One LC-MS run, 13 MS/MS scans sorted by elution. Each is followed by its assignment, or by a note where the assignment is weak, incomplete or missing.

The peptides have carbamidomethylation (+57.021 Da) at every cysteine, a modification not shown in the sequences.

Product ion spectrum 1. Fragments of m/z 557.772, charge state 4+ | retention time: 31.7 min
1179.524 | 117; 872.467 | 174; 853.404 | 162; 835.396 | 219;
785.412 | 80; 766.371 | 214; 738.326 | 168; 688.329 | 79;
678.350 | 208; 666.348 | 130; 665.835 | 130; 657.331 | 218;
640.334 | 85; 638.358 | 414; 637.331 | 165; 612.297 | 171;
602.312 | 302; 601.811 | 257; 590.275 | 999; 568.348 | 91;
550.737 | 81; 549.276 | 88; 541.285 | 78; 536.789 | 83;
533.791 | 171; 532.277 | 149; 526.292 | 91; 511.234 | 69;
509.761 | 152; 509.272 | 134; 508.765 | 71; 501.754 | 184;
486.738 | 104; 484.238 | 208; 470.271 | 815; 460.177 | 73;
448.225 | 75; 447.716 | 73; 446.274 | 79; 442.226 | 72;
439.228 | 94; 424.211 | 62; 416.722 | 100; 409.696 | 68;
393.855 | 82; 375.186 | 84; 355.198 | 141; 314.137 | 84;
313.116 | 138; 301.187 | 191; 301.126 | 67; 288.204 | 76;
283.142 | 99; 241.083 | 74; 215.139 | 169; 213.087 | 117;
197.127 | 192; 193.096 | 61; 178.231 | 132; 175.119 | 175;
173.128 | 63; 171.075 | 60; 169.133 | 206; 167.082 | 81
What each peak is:
175.12 → y1
470.27 → y4
738.33 → y6
484.24 → y8++
590.28 → y10++
393.86 → y10+++
688.33 → y12++
197.13 → b2
355.20 → b4
509.27 → b6
637.33 → b7
766.37 → b8
853.40 → b9
640.33 → y6-H3PO4
541.29 → y10-H3PO4++
835.40 → b9-H2O
169.13 → a2
213.09 → internal PD
283.14 → internal PGQ
442.23 → internal PDTK
Ranking:
#1 VPSAPGQESPVPDTKST(+79.97)PPTR, low, 60%
#2 VPSAPGQESPVPDTKS(+79.97)TPPTR, low, 40%
Same sequence; the site is what is uncertain.

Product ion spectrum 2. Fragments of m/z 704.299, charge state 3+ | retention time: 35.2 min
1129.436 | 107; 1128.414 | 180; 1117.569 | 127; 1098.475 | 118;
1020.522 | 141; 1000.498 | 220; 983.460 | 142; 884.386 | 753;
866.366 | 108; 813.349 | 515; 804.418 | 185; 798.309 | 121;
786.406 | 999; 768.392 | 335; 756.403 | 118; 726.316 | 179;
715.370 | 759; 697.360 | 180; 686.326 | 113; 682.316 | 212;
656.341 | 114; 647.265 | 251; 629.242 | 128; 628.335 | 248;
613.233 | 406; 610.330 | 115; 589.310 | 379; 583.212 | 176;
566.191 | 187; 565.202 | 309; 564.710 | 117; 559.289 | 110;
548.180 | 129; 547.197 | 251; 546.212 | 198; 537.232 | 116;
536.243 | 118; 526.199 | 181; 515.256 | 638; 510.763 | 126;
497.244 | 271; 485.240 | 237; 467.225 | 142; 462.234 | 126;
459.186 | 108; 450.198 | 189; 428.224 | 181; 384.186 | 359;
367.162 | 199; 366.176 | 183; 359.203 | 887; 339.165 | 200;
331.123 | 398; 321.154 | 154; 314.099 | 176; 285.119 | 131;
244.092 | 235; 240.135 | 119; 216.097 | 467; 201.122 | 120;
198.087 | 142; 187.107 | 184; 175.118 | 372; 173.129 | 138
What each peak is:
175.12 → y1
359.20 → y3
526.20 → y4
613.23 → y5
726.32 → y6
813.35 → y7
884.39 → y8
983.46 → y9
1098.48 → y10
216.10 → b2
583.21 → b5
798.31 → b7
1128.41 → b10
428.22 → y4-H3PO4
515.26 → y5-H3PO4
628.34 → y6-H3PO4
715.37 → y7-H3PO4
786.41 → y8-H3PO4
866.37 → y8-H2O
1000.50 → y10-H3PO4
198.09 → b2-H2O
285.12 → b3-H3PO4
384.19 → b4-H3PO4
485.24 → b5-H3PO4
565.20 → b5-H2O
566.19 → b5-NH3
173.13 → internal VT-CO
201.12 → internal VT
244.09 → internal QD
331.12 → internal SQD
Ranking:
#1 QSS(+79.97)VTSQSQDVASLSS(+79.97)PSR, moderate, 75%
#2 QS(+79.97)SVTSQSQDVASLSS(+79.97)PSR, very low, 20%
Same sequence; the site is what is uncertain.

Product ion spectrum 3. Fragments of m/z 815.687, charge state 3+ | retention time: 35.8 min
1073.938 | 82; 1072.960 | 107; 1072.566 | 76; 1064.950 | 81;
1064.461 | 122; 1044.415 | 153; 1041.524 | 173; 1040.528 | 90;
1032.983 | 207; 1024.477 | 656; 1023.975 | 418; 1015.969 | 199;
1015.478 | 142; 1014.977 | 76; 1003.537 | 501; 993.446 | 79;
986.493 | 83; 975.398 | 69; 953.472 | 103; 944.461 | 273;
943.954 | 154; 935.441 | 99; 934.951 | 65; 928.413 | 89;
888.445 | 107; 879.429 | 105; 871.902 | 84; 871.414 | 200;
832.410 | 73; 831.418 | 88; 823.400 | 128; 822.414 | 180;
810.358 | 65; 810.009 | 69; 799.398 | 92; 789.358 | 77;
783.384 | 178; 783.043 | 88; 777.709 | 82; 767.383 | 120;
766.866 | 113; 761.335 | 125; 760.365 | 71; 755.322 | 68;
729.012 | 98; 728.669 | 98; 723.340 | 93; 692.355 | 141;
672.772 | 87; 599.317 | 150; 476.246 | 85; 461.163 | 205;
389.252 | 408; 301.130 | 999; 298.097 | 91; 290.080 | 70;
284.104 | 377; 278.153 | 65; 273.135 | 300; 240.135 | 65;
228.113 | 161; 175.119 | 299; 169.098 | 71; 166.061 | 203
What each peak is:
175.12 → y1
389.25 → y3
692.36 → y6
1003.54 → y9
871.41 → y15++
928.41 → y16++
1072.96 → y18++
301.13 → b2
461.16 → b3
1072.57 → y10-H3PO4
822.41 → y15-H3PO4++
879.43 → y16-H3PO4++
943.95 → y17-H3PO4++
1023.98 → y18-H3PO4++
1064.46 → y18-NH3++
672.77 → b11-H3PO4++
273.14 → a2
810.01 → precursor-NH3+++
169.10 → internal PA
290.08 → internal CE
298.10 → internal HC
944.46 → y17-H3PO4++ 13C
1024.48 → y18-H3PO4++ 13C
Ranking:
#1 YHCENPASCRS(+79.97)PTLSTDTLR, high, 85%
#2 other, very low, 15%

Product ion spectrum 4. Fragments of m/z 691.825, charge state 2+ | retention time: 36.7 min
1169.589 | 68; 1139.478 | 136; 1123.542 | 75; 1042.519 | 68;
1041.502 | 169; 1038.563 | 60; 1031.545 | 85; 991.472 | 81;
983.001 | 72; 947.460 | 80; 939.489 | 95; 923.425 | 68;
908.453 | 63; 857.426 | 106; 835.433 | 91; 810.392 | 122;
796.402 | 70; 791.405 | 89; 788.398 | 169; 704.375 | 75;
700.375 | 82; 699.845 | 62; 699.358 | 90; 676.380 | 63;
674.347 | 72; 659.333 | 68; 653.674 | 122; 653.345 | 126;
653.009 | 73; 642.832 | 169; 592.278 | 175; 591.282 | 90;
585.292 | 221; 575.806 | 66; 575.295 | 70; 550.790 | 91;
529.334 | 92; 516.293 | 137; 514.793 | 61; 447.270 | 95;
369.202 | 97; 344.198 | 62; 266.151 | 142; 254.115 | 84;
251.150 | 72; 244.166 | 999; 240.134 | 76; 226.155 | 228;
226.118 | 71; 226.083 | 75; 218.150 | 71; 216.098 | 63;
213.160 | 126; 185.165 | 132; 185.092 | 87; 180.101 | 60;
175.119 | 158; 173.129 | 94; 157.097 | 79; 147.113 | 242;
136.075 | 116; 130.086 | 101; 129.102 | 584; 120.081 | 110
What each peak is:
147.11 → y1
244.17 → y2
585.29 → y5
835.43 → y7
1031.55 → y9
185.09 → b2
1139.48 → b10
129.10 → y1-H2O
130.09 → y1-NH3
226.16 → y2-H2O
550.79 → y10-H3PO4++
254.12 → b3-H3PO4
700.38 → b7-H3PO4
1041.50 → b10-H3PO4
157.10 → a2
642.83 → precursor-H3PO4++
447.27 → internal PVHL
Ranking:
#1 SPS(+79.97)PVHLPEDPK, very high, 98%

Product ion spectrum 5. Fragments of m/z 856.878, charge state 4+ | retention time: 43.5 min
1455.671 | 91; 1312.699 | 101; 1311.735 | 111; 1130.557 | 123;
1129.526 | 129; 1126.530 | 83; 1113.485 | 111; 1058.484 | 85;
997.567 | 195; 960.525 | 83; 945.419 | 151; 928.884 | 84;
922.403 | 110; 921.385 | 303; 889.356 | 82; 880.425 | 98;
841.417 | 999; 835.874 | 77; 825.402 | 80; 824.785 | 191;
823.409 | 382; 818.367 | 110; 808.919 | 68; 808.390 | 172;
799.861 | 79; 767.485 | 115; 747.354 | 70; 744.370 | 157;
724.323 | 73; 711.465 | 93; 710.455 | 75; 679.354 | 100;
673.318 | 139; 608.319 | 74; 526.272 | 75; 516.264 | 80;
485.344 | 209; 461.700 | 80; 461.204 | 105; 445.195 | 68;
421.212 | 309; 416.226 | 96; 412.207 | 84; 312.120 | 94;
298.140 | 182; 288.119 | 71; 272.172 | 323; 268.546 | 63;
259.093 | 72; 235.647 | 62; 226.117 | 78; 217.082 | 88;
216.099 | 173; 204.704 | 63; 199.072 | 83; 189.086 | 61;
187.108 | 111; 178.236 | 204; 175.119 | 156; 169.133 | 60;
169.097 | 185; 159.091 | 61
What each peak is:
175.12 → y1
272.17 → y2
416.23 → y4
744.37 → y7
841.42 → y8
421.21 → y8++
187.11 → b2
445.20 → b4
526.27 → y5-H2O
823.41 → y8-H2O
412.21 → y8-H2O++
169.10 → b2-H2O
298.14 → b3-H2O
189.09 → internal TS
199.07 → internal SE-H2O
216.10 → internal SQ
217.08 → internal SE
259.09 → internal EE
159.09 → Imm-W
Ranking:
#1 VSEEAES(+79.97)QQWDTSKGDQVSQNGLPAEQGSPR, very low, 30%
#2 VSEEAESQQWDTS(+79.97)KGDQVSQNGLPAEQGSPR, very low, 20%
#3 VSEEAESQQWDTSKGDQVS(+79.97)QNGLPAEQGSPR, very low, 20%
#4 VSEEAESQQWDT(+79.97)SKGDQVSQNGLPAEQGSPR, very low, 15%
#5 other, very low, 15%
Same sequence; the site is what is uncertain.

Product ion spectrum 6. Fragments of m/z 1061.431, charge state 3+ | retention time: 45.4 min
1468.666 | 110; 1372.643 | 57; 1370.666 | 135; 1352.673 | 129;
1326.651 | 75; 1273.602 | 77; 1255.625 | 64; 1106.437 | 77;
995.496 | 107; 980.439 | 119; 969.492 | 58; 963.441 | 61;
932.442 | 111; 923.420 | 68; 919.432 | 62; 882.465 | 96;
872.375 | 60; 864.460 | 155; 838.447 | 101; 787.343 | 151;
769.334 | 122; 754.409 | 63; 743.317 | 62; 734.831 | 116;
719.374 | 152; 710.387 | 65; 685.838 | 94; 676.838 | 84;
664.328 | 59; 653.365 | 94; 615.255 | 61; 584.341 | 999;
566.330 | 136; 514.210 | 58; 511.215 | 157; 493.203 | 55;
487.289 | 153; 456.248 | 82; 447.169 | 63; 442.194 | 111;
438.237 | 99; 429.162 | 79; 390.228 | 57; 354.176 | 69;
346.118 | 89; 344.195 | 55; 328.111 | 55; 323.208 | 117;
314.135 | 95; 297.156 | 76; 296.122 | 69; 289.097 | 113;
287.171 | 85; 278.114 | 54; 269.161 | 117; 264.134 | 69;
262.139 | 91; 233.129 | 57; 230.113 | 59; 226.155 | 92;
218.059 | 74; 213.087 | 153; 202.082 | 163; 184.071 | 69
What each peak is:
262.14 → y2
390.23 → y3
487.29 → y4
584.34 → y5
923.42 → y8
980.44 → y9
1468.67 → y13
734.83 → y13++
202.08 → b3
1106.44 → b11
566.33 → y5-H2O
653.37 → y6-H3PO4
754.41 → y7-H3PO4
882.47 → y9-H3PO4
1273.60 → y12-H3PO4
1370.67 → y13-H3PO4
685.84 → y13-H3PO4++
769.33 → y14-H3PO4++
184.07 → b3-H2O
297.16 → b4-H2O
354.18 → b5-H2O
514.21 → b6-H2O
743.32 → b8-H2O
213.09 → internal DP
218.06 → internal GC
226.16 → internal PK
230.11 → internal QT
289.10 → internal CQ
296.12 → internal TDP-H2O
314.14 → internal TDP
323.21 → internal PPK
328.11 → internal DPD
346.12 → internal GCQ
429.16 → internal TDPD
438.24 → internal PPKD
442.19 → internal PDTQ
447.17 → internal TETD
Ranking:
#1 GGSLGCQTETDPDTQS(+79.97)PPYMGATS(+79.97)PPKDK, high, 85%
#2 other, very low, 15%

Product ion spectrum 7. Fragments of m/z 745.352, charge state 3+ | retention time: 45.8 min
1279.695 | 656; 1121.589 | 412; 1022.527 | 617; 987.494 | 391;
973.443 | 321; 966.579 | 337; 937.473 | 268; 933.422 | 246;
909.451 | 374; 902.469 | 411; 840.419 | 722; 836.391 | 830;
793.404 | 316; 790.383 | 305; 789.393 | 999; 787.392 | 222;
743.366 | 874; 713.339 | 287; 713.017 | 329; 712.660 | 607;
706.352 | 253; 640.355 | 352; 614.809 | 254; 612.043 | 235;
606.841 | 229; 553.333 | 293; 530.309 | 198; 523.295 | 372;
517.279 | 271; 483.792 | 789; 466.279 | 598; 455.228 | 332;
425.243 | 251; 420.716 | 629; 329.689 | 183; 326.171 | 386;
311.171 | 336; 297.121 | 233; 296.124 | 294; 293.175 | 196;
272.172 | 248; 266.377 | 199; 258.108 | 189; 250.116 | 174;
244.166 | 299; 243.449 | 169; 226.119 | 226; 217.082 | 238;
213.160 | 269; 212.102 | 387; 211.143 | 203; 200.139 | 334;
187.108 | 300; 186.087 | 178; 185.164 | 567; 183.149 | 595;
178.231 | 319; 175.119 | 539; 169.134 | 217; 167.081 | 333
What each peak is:
175.12 → y1
517.28 → y4
743.37 → y6
840.42 → y7
420.72 → y7++
213.16 → b2
909.45 → y8-H3PO4
455.23 → y8-H3PO4++
1022.53 → y9-H3PO4
1121.59 → y10-H3PO4
185.16 → a2
Ranking:
#1 IVEGQGQSSEVIS(+79.97)PPEEVNR, high, 90%

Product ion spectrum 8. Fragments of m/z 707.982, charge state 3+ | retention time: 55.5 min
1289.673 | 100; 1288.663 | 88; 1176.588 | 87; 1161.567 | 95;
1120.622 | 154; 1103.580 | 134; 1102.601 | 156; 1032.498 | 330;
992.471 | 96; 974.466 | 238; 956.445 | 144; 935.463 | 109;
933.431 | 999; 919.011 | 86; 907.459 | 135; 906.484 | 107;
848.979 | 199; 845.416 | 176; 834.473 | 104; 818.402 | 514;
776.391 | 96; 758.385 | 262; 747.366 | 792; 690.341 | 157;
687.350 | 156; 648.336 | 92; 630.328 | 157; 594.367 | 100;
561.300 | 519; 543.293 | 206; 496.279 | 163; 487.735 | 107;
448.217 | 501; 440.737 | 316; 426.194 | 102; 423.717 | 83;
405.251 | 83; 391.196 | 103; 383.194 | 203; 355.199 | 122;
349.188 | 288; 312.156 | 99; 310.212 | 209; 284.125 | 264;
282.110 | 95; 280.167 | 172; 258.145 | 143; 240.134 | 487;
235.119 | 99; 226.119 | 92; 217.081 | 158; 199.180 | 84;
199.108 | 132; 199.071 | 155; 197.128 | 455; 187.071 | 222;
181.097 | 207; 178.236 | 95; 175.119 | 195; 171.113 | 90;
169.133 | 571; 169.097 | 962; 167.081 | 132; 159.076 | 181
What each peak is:
175.12 → y1
391.20 → y3
448.22 → y4
561.30 → y5
690.34 → y6
747.37 → y7
818.40 → y8
933.43 → y9
1032.50 → y10
543.29 → y5-H2O
648.34 → b7-H3PO4
776.39 → b9-H3PO4
992.47 → b11-H3PO4
240.13 → internal LSG-H2O
258.15 → internal LSG
355.20 → internal PLSG
405.25 → internal PPPL
Ranking:
#1 SS(+79.97)PPPLSGASEVDAGELGSER, low, 55%
#2 S(+79.97)SPPPLSGASEVDAGELGSER, very low, 20%
#3 SSPPPLS(+79.97)GASEVDAGELGSER, very low, 15%
#4 SSPPPLSGAS(+79.97)EVDAGELGSER, very low, 5%
Same sequence; the site is what is uncertain.

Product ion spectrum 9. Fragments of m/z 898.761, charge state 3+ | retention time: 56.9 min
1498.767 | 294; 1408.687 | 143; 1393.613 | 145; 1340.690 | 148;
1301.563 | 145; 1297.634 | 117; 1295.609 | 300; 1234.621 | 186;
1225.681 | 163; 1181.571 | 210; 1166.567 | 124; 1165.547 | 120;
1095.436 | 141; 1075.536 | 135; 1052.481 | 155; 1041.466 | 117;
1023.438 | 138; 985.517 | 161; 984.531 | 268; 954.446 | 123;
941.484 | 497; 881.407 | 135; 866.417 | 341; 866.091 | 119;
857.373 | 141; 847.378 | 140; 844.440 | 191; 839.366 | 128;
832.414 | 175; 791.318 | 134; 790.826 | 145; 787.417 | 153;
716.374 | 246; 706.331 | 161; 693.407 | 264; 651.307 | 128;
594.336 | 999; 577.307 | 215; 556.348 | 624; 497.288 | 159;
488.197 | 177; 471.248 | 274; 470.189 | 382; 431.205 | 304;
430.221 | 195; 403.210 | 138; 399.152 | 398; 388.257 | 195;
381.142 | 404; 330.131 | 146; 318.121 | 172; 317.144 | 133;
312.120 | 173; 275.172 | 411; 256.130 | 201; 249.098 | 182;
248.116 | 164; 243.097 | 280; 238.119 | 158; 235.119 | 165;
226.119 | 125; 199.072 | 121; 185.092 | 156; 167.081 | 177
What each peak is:
497.29 → y4
594.34 → y5
693.41 → y6
984.53 → y8
1225.68 → y11
1340.69 → y12
1498.77 → y14
577.31 → y5-NH3
1234.62 → y23-H3PO4++
248.12 → b2-H2O
249.10 → b2-NH3
790.83 → b15-NH3++
847.38 → b16-NH3++
866.09 → precursor-H3PO4+++
Ranking:
#1 QHS(+79.97)LPSSEHLGTDGALYQVPPQPR, low, 50%
#2 QHSLPS(+79.97)SEHLGTDGALYQVPPQPR, very low, 25%
#3 QHSLPSS(+79.97)EHLGTDGALYQVPPQPR, very low, 15%
Same sequence; the site is what is uncertain.

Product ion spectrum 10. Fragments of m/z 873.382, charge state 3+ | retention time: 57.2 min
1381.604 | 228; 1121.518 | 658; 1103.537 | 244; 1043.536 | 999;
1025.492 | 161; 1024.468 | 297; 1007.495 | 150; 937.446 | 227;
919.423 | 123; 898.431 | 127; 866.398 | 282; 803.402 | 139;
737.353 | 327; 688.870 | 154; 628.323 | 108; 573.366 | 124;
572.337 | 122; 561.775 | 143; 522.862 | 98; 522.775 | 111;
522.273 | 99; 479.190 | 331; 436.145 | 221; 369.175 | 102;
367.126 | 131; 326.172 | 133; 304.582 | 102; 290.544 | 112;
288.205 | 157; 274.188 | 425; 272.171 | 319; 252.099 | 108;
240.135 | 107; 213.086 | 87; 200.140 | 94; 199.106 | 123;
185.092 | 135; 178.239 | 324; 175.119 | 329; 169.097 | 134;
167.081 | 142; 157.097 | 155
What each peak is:
175.12 → y1
274.19 → y2
737.35 → y6
866.40 → y7
937.45 → y8
1024.47 → y9
1121.52 → y10
369.18 → b4
919.42 → y8-H2O
479.19 → internal TLS(+79.97)P
Ranking:
#1 (-17.03)-QSLGES(+79.97)PRTLS(+79.97)PTPSAEGYQDVR, very low, 35%
#2 (-17.03)-QSLGESPRTLS(+79.97)PT(+79.97)PSAEGYQDVR, very low, 25%
#3 (-17.03)-QSLGES(+79.97)PRTLSPT(+79.97)PSAEGYQDVR, very low, 10%
#4 (-17.03)-QSLGESPRT(+79.97)LS(+79.97)PTPSAEGYQDVR, very low, 5%
#5 other, very low, 25%
Same sequence; the site is what is uncertain.

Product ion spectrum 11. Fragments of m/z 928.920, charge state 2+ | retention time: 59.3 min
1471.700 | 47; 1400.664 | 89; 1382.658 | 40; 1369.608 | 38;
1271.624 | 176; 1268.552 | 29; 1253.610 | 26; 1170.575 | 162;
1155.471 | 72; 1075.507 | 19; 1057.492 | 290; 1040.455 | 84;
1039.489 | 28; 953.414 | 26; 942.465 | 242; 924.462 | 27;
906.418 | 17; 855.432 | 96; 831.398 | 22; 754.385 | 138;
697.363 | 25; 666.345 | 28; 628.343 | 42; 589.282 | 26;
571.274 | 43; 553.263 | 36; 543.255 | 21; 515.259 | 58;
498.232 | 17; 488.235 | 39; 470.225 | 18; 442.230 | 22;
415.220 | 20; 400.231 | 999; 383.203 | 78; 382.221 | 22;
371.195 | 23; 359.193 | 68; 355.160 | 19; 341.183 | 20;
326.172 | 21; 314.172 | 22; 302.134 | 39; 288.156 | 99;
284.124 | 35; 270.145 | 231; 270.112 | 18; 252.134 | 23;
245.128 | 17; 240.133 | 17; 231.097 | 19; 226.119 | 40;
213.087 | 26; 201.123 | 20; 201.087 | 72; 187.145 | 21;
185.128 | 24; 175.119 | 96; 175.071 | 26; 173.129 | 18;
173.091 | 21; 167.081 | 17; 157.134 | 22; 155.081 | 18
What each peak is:
175.12 → y1
400.23 → y3
515.26 → y4
628.34 → y5
953.41 → y8
1155.47 → y10
1268.55 → y11
1369.61 → y12
175.07 → b2
288.16 → b3
359.19 → b4
488.24 → b5
589.28 → b6
382.22 → y3-H2O
383.20 → y3-NH3
498.23 → y4-NH3
697.36 → y6-H3PO4
754.39 → y7-H3PO4
855.43 → y8-H3PO4
942.47 → y9-H3PO4
1057.49 → y10-H3PO4
1170.58 → y11-H3PO4
1271.62 → y12-H3PO4
1400.66 → y13-H3PO4
1471.70 → y14-H3PO4
270.15 → b3-H2O
341.18 → b4-H2O
470.23 → b5-H2O
571.27 → b6-H2O
157.13 → internal LA-CO
173.09 → internal AE-CO
173.13 → internal SL-CO
185.13 → internal LA
201.09 → internal AE
201.12 → internal SL
213.09 → internal DP
226.12 → internal PQ
231.10 → internal ET
284.12 → internal AET-H2O
302.13 → internal AET
314.17 → internal LAE
326.17 → internal LDP
415.22 → internal LAET
Ranking:
#1 SSLAETLDSTGS(+79.97)LDPQR, very high, 98%

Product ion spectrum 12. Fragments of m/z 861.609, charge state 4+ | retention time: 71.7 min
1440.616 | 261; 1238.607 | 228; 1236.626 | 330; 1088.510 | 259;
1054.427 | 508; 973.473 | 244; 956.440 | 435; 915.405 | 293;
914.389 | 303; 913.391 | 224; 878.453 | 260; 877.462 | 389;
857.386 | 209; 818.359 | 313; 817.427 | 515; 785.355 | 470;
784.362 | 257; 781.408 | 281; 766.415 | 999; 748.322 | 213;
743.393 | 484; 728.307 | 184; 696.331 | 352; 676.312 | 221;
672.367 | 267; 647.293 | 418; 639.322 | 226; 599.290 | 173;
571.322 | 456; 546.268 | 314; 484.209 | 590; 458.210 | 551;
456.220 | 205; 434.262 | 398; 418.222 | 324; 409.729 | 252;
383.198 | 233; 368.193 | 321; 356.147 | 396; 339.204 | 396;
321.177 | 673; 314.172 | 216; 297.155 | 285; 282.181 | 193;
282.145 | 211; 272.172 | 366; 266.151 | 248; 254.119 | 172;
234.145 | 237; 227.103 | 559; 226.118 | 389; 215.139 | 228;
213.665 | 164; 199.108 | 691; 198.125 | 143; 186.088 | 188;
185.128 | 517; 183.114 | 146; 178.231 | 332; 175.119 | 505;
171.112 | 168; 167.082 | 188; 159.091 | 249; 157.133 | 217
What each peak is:
234.15 → y2
321.18 → y3
434.26 → y4
571.32 → y5
672.37 → y6
973.47 → y8
1088.51 → y9
185.13 → b2
956.44 → y8-NH3
781.41 → b8-NH3
878.45 → b9-NH3
157.13 → a2
314.17 → internal ALE
356.15 → internal PEE
159.09 → Imm-W
Ranking:
#1 IALESVGQPEEQMES(+79.97)GNCSGGDDDWTHLSSK, low, 45%
#2 IALESVGQPEEQMESGNCS(+79.97)GGDDDWTHLSSK, very low, 30%
#3 IALES(+79.97)VGQPEEQMESGNCSGGDDDWTHLSSK, very low, 15%
Same sequence; the site is what is uncertain.

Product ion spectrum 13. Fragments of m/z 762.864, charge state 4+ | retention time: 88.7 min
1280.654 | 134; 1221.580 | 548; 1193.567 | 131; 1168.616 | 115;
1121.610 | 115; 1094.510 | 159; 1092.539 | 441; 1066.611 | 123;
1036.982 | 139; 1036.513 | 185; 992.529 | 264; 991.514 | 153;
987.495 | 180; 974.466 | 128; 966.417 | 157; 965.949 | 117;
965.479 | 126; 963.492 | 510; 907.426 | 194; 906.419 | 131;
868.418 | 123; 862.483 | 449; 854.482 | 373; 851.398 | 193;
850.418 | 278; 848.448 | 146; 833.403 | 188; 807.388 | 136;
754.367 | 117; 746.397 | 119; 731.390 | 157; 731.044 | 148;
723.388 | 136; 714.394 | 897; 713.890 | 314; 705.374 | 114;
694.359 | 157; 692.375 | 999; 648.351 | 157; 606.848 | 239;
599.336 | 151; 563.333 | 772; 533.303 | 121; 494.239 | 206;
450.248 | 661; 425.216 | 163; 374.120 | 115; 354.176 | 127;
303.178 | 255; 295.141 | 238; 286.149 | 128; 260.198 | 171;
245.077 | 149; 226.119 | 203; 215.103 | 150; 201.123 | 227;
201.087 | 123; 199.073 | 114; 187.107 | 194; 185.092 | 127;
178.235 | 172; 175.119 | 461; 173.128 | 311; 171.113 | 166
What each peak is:
175.12 → y1
303.18 → y2
450.25 → y3
563.33 → y4
692.38 → y5
862.48 → y7
991.51 → y8
201.12 → b2
907.43 → b17++
286.15 → y2-NH3
746.40 → y6-NH3
868.42 → b9-H3PO4
965.48 → b10-H3PO4
1094.51 → b21-H3PO4++
173.13 → a2
374.12 → internal DEE
425.22 → internal PQAQ
648.35 → internal PPRPAE
Ranking:
#1 SLSSS(+79.97)PQAQPPRPAELSDEEVAELFQR, low, 50%
#2 SLS(+79.97)SSPQAQPPRPAELSDEEVAELFQR, very low, 20%
#3 SLSS(+79.97)SPQAQPPRPAELSDEEVAELFQR, very low, 15%
#4 other, very low, 15%
Same sequence; the site is what is uncertain.

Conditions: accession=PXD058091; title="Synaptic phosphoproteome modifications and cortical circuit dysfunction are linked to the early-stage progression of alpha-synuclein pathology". The sample was prepared from Mus musculus. The sample: strain: C57; material: sensorimotor cortex homogenate; treatment: monomeric alpha-synuclein (control); time: 3 months post-injection; extract: phosphopeptide enrichment (PolyMAC). Proteins were proteolysed with trypsin. Spectra were recorded on Orbitrap Fusion Lumos using HCD fragmentation.